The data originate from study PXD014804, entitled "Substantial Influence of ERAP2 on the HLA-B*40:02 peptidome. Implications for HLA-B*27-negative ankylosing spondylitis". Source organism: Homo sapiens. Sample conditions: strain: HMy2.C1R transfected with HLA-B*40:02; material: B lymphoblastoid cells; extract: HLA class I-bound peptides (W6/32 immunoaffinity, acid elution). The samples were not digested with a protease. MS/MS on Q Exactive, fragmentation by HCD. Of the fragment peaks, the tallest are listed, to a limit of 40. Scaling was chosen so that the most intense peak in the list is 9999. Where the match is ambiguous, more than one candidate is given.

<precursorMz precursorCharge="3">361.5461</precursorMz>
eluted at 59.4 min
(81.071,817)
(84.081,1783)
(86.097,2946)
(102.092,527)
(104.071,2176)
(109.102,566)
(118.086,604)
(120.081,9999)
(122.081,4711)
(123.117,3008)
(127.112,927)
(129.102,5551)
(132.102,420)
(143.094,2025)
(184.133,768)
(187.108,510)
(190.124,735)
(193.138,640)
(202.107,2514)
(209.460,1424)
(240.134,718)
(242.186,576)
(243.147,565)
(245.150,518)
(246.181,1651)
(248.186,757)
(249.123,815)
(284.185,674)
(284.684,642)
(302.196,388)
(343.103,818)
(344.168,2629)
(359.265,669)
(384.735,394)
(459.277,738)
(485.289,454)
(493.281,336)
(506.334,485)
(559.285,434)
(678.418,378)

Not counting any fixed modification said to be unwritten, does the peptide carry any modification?
None.

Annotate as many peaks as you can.
84.081 imm K-NH3; 86.097 imm L/I; 118.086 y1; 120.081 imm F; 246.181 y2; 249.123 a2; 359.265 y3; 459.277 y8-H2O++; 506.334 y4; 559.285 b5-H2O; 678.418 y6

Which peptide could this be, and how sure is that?
FEKATFIKV
How sure: secure, 99%